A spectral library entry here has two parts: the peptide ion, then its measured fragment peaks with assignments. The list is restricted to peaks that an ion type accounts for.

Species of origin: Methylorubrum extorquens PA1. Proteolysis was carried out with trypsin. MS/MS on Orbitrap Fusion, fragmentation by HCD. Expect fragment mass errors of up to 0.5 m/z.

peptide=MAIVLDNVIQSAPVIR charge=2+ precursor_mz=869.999
175.1;18 = y1 or a2
185.2;13 = b2-H2O
203.1;43 = b2
270.2;16 = y2-H2O
316.1;74 = b3
387.3;8 = y3 or a4
415.3;21 = b4
442.3;11 = y8 2+
484.4;100 = y4
485.5;13 = y4 13C
555.5;54 = y5
642.5;51 = y6
770.6;71 = y7
771.5;24 = y7 13C
856.4;16 = b8
883.6;61 = y8
884.5;13 = y8 13C
952.5;9 = b9-NH3
982.7;44 = y9
1096.8;19 = y10
1211.8;18 = y11
Probability correct: 99%

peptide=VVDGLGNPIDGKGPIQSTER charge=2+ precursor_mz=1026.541
171.2;13 = a2
175.2;42 = y1
371.2;12 = b4
492.2;13 = y4
620.3;27 = y5
655.4;26 = b7
656.3;10 = b7 13C
830.5;25 = y7
831.6;16 = y7 13C
870.3;100 = y17 2+
887.5;70 = y8
927.9;73 = y18 2+
980.7;12 = b10
1018.0;57 = parent-H2O 2+
1072.7;70 = y10
1187.6;25 = y11
1188.7;21 = y11 13C
1222.7;15 = b13
1301.8;11 = b14-H2O
1397.8;41 = y13
1568.8;15 = y15
Probability correct: 99%

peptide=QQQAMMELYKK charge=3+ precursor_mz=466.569
129.1;100 = y1-H2O or b2 2+
136.2;10 = imm Y
147.2;13 = y1
239.1;8 = b2-H2O
257.2;10 = b2
275.3;11 = y2
357.1;11 = a3
406.3;11 = y6 2+
438.2;52 = y3
439.3;13 = y3 13C
456.1;11 = b4
471.7;16 = y7 2+ or b8-H2O 2+
507.4;9 = y8 2+
551.4;27 = y4
680.4;31 = y5
681.5;12 = y5 13C
811.4;20 = y6
Probability correct: 99%